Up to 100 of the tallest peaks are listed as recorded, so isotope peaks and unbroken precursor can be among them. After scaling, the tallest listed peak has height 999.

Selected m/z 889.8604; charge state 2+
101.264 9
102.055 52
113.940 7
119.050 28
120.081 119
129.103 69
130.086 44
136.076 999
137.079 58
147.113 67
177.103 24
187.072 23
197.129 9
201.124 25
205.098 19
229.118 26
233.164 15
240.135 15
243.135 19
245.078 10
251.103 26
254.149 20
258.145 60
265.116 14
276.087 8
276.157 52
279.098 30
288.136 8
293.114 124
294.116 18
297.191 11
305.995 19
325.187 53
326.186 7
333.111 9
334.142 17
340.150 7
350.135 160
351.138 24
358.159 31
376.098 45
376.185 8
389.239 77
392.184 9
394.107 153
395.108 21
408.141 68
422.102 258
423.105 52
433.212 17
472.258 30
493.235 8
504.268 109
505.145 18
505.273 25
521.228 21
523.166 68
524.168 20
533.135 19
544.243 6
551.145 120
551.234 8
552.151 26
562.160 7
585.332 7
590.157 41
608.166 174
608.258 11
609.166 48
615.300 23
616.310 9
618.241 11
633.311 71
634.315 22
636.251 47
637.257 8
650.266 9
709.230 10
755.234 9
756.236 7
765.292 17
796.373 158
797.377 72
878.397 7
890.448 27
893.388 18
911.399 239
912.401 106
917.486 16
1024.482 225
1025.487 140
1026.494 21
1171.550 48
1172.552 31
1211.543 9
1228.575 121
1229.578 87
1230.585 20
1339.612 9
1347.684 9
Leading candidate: C(pyrocam)DYEGFLDYEDLEK (fair, 70%)
Assignments:
| m/z | ion |
|---|---|
| 102.055 | E immonium |
| 120.081 | F immonium |
| 129.103 | y1-H2O |
| 130.086 | y1-NH3 |
| 136.076 | Y immonium |
| 137.079 | Y immonium isotope |
| 147.113 | y1 |
| 177.103 | int. GF-CO |
| 187.072 | int. EG |
| 201.124 | int. LD-CO |
| 205.098 | int. GF |
| 229.118 | int. LD |
| 243.135 | int. LE |
| 245.078 | int. ED |
| 251.103 | int. DY-CO |
| 258.145 | y2-H2O |
| 265.116 | int. YE-CO |
| 276.157 | y2 |
| 279.098 | int. DY |
| 293.114 | int. YE |
| 294.116 | int. YE isotope |
| 334.142 | int. EGF |
| 340.150 | int. EDL-H2O |
| 350.135 | int. YEG |
| 351.138 | int. YEG isotope |
| 358.159 | int. EDL |
| 376.185 | int. FLD |
| 389.239 | y3 |
| 392.184 | int. LDY |
| 394.107 | a3 |
| 395.108 | a3 isotope |
| 408.141 | int. DYE |
| 422.102 | b3 |
| 423.105 | b3 isotope |
| 433.212 | int. GFLD |
| 504.268 | y4 |
| 505.273 | y4 isotope |
| 521.228 | int. LDYE |
| 523.166 | int. DYED |
| 524.168 | int. DYED isotope |
| 533.135 | b4-H2O |
| 551.145 | b4 |
| 552.151 | b4 isotope |
| 590.157 | b5-H2O |
| 608.166 | b5 |
| 609.166 | b5 isotope |
| 615.300 | y5-H2O |
| 633.311 | y5 |
| 634.315 | y5 isotope |
| 755.234 | b6 |
| 756.236 | b6 isotope |
| 796.373 | y6 |
| 797.377 | y6 isotope |
| 893.388 | y7-H2O |
| 911.399 | y7 |
| 912.401 | y7 isotope |
| 1024.482 | y8 |
| 1025.487 | y8 isotope |
| 1026.494 | y8 2nd isotope |
| 1171.550 | y9 |
| 1172.552 | y9 isotope |
| 1211.543 | y10-NH3 |
| 1228.575 | y10 |
| 1229.578 | y10 isotope |
| 1230.585 | y10 2nd isotope |
| 1339.612 | y11-H2O |

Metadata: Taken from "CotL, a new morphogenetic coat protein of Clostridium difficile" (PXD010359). The origin of the sample is Clostridioides difficile 630. Sample conditions: strain: 630; material: spores; extract: total spore proteins, urea 8 M. The enzyme used for digestion was trypsin. Acquisition: HCD on Q Exactive HF.